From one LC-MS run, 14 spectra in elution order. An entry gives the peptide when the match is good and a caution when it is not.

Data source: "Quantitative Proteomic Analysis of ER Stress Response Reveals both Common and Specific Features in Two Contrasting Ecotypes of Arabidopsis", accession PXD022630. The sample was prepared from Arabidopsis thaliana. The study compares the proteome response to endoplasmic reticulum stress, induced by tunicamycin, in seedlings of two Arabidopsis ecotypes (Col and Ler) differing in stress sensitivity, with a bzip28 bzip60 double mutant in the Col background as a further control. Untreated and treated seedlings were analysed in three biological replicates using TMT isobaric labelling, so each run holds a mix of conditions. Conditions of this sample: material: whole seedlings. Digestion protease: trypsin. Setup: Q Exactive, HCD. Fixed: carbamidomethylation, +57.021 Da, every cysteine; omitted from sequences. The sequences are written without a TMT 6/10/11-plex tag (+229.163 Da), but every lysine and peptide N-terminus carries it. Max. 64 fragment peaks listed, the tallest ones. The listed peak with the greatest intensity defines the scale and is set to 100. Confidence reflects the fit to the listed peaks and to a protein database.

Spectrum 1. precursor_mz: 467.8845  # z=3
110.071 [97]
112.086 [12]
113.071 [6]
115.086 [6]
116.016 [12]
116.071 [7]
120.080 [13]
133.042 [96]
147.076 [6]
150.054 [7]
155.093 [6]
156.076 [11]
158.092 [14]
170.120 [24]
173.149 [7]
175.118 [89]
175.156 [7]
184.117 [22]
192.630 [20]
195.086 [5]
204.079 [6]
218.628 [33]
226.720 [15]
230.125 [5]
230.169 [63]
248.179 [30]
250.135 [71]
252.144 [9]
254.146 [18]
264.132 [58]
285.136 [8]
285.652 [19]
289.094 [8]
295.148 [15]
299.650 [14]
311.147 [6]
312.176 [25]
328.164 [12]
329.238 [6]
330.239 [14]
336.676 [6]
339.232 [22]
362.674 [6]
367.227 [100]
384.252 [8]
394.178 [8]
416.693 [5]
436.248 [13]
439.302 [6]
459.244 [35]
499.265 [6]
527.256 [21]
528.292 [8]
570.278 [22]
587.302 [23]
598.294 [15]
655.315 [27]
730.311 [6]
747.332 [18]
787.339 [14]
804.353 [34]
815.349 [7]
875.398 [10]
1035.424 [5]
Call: HCAGCQFHR (prob. 0.99)
Bonds covered: 8 of 8
Matched peaks:
mz,ion
367.227,b1
110.071,Imm-H
133.042,Imm-C(cam)
175.118,y1
230.169,intact tag
264.132,b2++
459.244,y3
804.353,y6
655.315,b4
312.176,y2
587.302,y4
184.117,b1++
570.278,y4-NH3
339.232,a1
527.256,b2
747.332,y5
598.294,b3
295.148,y2-NH3
299.650,b3++
158.092,y1-NH3
787.339,a5
120.080,Imm-F
328.164,b4++
112.086,Imm-R-NH3
875.398,y7
289.094,internal CQ
285.136,internal FH
815.349,b5
730.311,y5-NH3
499.265,a2
1035.424,y8
230.125,y3++

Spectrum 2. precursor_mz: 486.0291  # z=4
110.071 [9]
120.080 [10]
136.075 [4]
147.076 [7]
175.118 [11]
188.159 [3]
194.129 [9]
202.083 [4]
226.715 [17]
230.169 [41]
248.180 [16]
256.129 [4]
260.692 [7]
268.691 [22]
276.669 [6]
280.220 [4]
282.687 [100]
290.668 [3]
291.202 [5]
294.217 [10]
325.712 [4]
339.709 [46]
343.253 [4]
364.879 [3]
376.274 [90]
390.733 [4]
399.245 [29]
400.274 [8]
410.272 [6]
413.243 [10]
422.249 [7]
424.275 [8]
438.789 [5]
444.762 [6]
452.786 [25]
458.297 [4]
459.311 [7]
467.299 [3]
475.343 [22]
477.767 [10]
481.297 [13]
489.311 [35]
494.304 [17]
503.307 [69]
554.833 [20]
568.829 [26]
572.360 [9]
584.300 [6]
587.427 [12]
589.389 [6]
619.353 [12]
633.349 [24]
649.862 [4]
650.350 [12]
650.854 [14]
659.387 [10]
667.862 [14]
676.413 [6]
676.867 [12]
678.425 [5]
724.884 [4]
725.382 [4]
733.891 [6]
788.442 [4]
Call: KPYGTMESNVK (prob. 0.99)
Bonds covered: 9 of 10
Matched peaks:
mz,ion
376.274,y1
503.307,b5++
230.169,intact tag
568.829,b6++
452.786,b4++
633.349,b7++
475.343,y2
494.304,b5-H2O++
667.862,b8-H2O++
587.427,b1
676.867,b8++
294.217,b1++
659.387,y4-NH3
572.360,y3-NH3
424.275,b3++
733.891,b9++
676.413,y4
589.389,y3
725.382,b9-NH3++
724.884,b9-H2O++
788.442,y5-NH3
136.075,Imm-Y
202.083,internal SN

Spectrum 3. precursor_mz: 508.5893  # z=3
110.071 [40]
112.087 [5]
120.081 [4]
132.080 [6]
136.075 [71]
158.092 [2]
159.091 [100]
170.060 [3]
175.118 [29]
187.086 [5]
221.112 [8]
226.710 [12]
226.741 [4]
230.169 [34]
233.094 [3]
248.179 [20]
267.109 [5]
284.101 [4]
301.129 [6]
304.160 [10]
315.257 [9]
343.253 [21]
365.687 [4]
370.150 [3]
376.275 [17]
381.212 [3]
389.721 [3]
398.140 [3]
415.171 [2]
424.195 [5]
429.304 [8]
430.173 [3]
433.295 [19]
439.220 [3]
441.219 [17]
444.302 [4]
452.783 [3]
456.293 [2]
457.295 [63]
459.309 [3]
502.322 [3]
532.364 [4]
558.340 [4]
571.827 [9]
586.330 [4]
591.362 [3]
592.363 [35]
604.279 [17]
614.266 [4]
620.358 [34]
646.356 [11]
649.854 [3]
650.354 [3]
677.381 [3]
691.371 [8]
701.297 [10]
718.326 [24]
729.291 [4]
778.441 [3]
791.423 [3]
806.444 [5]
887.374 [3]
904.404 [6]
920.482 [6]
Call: LNYWNYHER (prob. 0.99)
Bonds covered: 8 of 8; Protein match: Probable caffeoyl-CoA O-methyltransferase At4g26220 (At4g26220, Q9C5D7)
Matched peaks:
mz,ion
159.091,Imm-W
136.075,Imm-Y
457.295,b2
110.071,Imm-H
592.363,a3
230.169,intact tag
620.358,b3
175.118,y1
718.326,y5
343.253,b1
604.279,y4
441.219,y3
304.160,y2
701.297,y5-NH3
315.257,a1
429.304,a2
221.112,y3++
301.129,internal WN
904.404,y6
920.482,b5
267.109,internal HE
424.195,y3-NH3
112.087,Imm-R-NH3
806.444,b4
778.441,a4
887.374,y6-NH3
430.173,internal YHE
415.171,internal NYH
158.092,y1-NH3

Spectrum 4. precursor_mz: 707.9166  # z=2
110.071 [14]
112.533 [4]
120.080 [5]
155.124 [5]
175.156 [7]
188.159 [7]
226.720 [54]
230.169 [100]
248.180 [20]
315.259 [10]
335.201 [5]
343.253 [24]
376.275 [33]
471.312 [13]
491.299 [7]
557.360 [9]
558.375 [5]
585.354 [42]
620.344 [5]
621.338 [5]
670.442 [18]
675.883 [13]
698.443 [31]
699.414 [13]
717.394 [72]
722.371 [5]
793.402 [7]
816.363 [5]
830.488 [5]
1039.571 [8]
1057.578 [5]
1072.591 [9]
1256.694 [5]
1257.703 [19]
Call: LQNIPEDK (prob. 0.99)
Bonds covered: 7 of 7
Matched peaks:
mz,ion
230.169,intact tag
717.394,y4
585.354,b3
376.275,y1
698.443,b4
343.253,b1
670.442,a4
471.312,b2
699.414,precursor-NH3++
315.259,a1
557.360,a3
1072.591,y7
1039.571,b7
491.299,y2
830.488,y5
620.344,y3

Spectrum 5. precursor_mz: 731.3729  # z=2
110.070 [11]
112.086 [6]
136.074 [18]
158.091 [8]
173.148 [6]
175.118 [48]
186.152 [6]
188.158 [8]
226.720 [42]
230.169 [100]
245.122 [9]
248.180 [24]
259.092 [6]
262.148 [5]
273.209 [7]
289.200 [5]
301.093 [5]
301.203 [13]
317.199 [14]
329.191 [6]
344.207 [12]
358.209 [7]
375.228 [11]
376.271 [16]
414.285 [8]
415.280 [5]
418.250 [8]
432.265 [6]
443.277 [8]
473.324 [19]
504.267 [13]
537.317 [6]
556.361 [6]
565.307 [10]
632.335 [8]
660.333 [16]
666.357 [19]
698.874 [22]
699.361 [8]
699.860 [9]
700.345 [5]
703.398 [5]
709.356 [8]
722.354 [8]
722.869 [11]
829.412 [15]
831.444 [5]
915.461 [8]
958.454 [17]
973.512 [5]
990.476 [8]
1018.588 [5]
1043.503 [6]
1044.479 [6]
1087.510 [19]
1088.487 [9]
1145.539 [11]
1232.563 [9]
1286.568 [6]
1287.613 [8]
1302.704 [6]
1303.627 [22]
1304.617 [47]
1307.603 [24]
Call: STFTYEELSR (prob. 0.99)
Bonds covered: 9 of 9
Matched peaks:
mz,ion
230.169,intact tag
175.118,y1
666.357,b4
1087.510,b7
136.074,Imm-Y
958.454,b6
829.412,b5
317.199,b1
504.267,y4
375.228,y3
722.869,precursor-NH3++
1145.539,y9
565.307,b3
245.122,y2-NH3
1287.613,b9
158.091,y1-NH3
418.250,b2
722.354,precursor-H2O++
358.209,y3-NH3
1044.479,y8
537.317,a3
112.086,Imm-R-NH3
262.148,y2
289.200,a1

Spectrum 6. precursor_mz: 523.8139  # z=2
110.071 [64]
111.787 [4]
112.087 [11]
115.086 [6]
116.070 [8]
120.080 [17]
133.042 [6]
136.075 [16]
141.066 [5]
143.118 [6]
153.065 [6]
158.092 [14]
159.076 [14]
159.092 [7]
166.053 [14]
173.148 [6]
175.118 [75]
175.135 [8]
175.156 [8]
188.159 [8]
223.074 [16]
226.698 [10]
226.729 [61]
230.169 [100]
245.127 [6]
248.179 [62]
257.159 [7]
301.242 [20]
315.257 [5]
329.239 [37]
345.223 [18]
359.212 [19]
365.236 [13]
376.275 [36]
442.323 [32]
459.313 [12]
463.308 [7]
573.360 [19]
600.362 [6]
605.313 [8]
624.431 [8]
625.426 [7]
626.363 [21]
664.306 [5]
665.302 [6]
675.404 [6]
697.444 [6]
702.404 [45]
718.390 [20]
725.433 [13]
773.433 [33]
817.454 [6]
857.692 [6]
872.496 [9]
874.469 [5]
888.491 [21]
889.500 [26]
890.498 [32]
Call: VLMEAVR (prob. 0.99)
Bonds covered: 6 of 6
Matched peaks:
mz,ion
230.169,intact tag
175.118,y1
702.404,b4
329.239,b1
773.433,b5
442.323,b2
301.242,a1
718.390,y6
573.360,b3
345.223,y3
158.092,y1-NH3
112.087,Imm-R-NH3
872.496,b6
605.313,y5
257.159,y2-NH3

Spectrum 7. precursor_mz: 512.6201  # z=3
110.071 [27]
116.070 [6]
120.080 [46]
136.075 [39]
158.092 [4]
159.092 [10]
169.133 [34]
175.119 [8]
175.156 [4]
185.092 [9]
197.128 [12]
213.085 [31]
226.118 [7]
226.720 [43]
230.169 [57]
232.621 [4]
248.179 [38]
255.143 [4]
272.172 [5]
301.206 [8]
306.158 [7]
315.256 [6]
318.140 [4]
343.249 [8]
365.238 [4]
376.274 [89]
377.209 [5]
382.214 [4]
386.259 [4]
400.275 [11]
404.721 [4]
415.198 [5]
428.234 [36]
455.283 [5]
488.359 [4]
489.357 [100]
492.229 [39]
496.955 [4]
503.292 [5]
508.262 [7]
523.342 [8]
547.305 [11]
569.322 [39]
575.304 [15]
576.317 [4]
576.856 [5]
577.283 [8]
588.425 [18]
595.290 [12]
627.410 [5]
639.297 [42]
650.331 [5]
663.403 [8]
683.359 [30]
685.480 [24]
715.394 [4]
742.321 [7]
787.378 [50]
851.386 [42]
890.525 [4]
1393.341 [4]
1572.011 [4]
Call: M[+15.9949]DFPDPVIK (prob. 0.99)
Bonds covered: 7 of 8
Matched peaks:
mz,ion
489.357,y2
376.274,y1
230.169,intact tag
787.378,b5-CH4SO
120.080,Imm-F
851.386,b5
639.297,b3
492.229,b2
428.234,b2-CH4SO
685.480,y4
588.425,y3
575.304,b3-CH4SO
343.249,y4++
377.209,b1
576.317,b3-CH4SO isotope

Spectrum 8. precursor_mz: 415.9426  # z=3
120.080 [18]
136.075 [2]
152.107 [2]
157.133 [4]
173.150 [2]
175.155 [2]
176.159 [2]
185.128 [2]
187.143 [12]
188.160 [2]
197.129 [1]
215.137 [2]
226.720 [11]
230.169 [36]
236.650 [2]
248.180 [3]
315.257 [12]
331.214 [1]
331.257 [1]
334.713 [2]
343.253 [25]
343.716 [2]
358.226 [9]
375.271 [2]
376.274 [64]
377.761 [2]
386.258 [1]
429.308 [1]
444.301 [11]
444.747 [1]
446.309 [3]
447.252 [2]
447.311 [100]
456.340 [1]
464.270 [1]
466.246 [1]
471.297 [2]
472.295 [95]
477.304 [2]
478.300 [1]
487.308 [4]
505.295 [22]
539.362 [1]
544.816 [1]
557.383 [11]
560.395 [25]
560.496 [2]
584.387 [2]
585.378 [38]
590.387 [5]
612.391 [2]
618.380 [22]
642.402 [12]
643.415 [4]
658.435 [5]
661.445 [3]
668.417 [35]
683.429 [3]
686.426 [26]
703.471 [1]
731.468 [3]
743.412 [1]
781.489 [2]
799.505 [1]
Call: IEITLAK (prob. 0.99)
Bonds covered: 6 of 6; Protein match: Alba DNA/RNA-binding protein (IRP5, Q9LP53)
Matched peaks:
mz,ion
447.311,y2
472.295,b2
376.274,y1
585.378,b3
230.169,intact tag
668.417,b4-H2O
686.426,b4
560.395,y3
343.253,b1
187.143,internal IT-CO
315.257,a1
557.383,a3
444.301,a2
658.435,a4
157.133,internal LA-CO
661.445,y4
185.128,internal LA
215.137,internal IT
197.129,internal IT-H2O
799.505,b5

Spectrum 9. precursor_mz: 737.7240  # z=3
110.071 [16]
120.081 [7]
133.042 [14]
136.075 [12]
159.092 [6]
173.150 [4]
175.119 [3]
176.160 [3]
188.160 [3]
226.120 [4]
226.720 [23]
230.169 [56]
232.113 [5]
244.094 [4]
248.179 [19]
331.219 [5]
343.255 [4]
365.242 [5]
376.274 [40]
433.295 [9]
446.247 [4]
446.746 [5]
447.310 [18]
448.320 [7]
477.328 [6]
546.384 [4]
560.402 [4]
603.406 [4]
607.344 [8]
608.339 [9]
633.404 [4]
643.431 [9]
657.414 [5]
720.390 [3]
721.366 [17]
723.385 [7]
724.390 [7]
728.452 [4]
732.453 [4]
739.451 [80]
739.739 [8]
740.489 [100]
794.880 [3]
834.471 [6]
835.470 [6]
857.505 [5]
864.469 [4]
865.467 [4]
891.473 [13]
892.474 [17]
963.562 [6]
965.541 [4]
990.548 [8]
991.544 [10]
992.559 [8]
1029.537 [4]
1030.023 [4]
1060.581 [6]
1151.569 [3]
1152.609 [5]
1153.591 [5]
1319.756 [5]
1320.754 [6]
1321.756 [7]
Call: TFQDLGVCVVQQCAK (prob. 0.99)
Bonds covered: 8 of 14; Protein match: Fe-S cluster assembly factor HCF101, chloroplastic (HCF101, Q6STH5)
Matched peaks:
mz,ion
230.169,intact tag
376.274,y1
447.310,y2
721.366,b4
133.042,Imm-C(cam)
891.473,b6
991.544,b7 isotope
607.344,y3
990.548,b7
992.559,b7 2nd isotope
448.320,y2 isotope
120.081,Imm-F
834.471,b5
331.219,b1

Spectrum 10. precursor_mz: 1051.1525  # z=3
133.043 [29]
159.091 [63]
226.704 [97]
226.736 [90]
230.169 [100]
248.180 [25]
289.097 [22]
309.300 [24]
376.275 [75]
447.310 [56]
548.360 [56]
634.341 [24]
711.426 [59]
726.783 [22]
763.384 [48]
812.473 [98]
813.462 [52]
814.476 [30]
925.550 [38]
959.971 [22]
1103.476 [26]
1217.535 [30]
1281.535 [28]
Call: GSM[+15.9949]IECEDNWNCQLEDITYTAK (prob. 0.70); else GSM[+15.9949]IECEDNWNCQLENITYTAK via the M+1 peak (prob. 0.20)
Matched peaks (best match):
mz,ion
230.169,intact tag
812.473,y5
376.275,y1
159.091,Imm-W
711.426,y4
447.310,y2
548.360,y3
763.384,b5
925.550,y6
1217.535,b9-CH4SO
133.043,Imm-C(cam)
1281.535,b9
1103.476,b8-CH4SO
634.341,b4
289.097,internal CQ

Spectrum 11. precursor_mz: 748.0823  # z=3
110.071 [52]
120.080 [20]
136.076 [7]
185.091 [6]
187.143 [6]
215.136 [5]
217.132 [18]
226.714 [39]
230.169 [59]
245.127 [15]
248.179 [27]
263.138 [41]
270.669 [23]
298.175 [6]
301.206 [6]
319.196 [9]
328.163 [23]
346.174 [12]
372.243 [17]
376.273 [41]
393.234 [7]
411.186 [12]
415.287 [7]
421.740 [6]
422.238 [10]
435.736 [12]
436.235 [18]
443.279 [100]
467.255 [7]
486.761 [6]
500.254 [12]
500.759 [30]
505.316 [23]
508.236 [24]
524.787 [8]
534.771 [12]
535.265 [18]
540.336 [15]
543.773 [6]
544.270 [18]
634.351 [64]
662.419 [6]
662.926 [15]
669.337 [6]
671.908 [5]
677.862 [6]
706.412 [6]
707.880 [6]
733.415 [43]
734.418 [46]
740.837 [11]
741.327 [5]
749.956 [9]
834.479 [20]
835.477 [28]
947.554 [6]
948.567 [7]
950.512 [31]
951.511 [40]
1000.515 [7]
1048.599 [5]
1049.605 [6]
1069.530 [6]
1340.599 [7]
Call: AAAPPPTDPFTLTVEEK (prob. 0.99)
Bonds covered: 13 of 16
Matched peaks:
mz,ion
443.279,b3
634.351,y3
230.169,intact tag
733.415,y4
376.273,y1
950.512,b8
835.477,b7
508.236,internal PPPTD
328.163,internal PFT-H2O
505.316,y2
834.479,y5
120.080,Imm-F
217.132,internal PF-CO
372.243,b2
540.336,b4
245.127,internal PF
346.174,internal PFT
411.186,internal PPTD
415.287,a3
301.206,b1
187.143,internal TL-CO
947.554,y6
1049.605,y7 isotope
215.136,internal TL
1048.599,y7

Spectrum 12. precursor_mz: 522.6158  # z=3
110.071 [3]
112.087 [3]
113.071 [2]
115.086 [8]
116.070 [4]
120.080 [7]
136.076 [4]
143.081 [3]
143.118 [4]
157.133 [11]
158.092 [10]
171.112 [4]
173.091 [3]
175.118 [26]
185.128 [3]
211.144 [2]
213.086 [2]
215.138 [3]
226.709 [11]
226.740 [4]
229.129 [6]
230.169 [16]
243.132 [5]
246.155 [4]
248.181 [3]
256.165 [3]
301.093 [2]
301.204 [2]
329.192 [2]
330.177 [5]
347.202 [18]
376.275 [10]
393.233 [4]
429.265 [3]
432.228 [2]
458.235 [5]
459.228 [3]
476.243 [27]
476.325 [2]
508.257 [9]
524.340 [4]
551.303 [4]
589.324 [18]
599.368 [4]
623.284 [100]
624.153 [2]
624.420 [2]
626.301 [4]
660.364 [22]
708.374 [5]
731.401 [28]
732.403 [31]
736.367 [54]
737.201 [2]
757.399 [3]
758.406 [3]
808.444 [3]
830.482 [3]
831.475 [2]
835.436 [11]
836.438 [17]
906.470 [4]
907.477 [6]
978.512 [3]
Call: YDDLVAAIETAR (prob. 0.99)
Bonds covered: 11 of 11
Matched peaks:
mz,ion
623.284,b3
736.367,b4
731.401,y7
476.243,y4
175.118,y1
660.364,y6
589.324,y5
347.202,y3
230.169,intact tag
157.133,internal AI-CO
835.436,b5
158.092,y1-NH3
508.257,b2
115.086,internal AA-CO
229.129,y2-NH3
243.132,internal IE
330.177,y3-NH3
708.374,a4
458.235,y4-H2O
136.076,Imm-Y
393.233,b1
171.112,internal VA
246.155,y2
143.118,internal VA-CO
906.470,b6
143.081,internal AA
112.087,Imm-R-NH3
185.128,internal AI
256.165,internal AAI
215.138,internal IE-CO
173.091,internal TA
329.192,y3-H2O

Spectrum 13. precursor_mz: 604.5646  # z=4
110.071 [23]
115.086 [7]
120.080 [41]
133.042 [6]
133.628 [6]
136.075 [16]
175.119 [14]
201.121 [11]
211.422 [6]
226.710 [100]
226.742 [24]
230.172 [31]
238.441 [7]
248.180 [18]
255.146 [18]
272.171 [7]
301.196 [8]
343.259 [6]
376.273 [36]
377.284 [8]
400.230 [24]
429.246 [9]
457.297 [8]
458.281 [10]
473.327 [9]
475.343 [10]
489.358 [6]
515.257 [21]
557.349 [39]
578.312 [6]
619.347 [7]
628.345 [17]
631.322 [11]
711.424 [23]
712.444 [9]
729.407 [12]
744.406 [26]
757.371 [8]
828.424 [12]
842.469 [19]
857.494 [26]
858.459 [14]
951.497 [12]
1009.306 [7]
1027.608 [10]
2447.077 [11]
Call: EVVPGMIVTGM[+15.9949]EVAEIDGAPR (prob. 0.60); else EVVPGM[+15.9949]IVTGMEVAEIDGAPR (prob. 0.40)
Protein match: Thiamine thiazole synthase, chloroplastic (THI1, Q38814)
Matched peaks (best match):
mz,ion
557.349,b3
230.172,intact tag
400.230,y4
711.424,b5
515.257,y5
842.469,b6
255.146,y2-NH3
628.345,y6
175.119,y1
828.424,y8
458.281,b2
272.171,y2

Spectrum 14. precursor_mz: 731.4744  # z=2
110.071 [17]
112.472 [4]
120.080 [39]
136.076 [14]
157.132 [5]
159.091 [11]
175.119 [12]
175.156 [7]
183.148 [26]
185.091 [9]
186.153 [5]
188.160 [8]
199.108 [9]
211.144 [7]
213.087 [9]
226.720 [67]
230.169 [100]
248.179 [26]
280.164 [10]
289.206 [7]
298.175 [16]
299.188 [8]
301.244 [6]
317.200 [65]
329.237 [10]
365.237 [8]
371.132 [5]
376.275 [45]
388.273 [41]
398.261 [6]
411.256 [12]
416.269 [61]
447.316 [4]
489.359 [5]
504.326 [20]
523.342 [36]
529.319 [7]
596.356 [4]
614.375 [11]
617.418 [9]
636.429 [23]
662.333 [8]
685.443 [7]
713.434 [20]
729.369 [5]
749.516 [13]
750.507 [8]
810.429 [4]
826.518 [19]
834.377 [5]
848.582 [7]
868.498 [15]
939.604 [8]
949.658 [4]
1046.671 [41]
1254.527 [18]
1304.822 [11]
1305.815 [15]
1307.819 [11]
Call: SVPTVIIFK (prob. 0.99)
Bonds covered: 7 of 8
Matched peaks:
mz,ion
230.169,intact tag
317.200,b1
416.269,b2
376.275,y1
1046.671,y7
388.273,a2
120.080,Imm-F
523.342,y2
636.429,y3
713.434,b5
826.518,b6
298.175,internal VPT
749.516,y4
411.256,internal PTVI
614.375,b4
280.164,internal VPT-H2O
199.108,internal PT
939.604,b7
750.507,y4 isotope
289.206,a1
848.582,y5
685.443,a5
398.261,b2-H2O
596.356,b4-H2O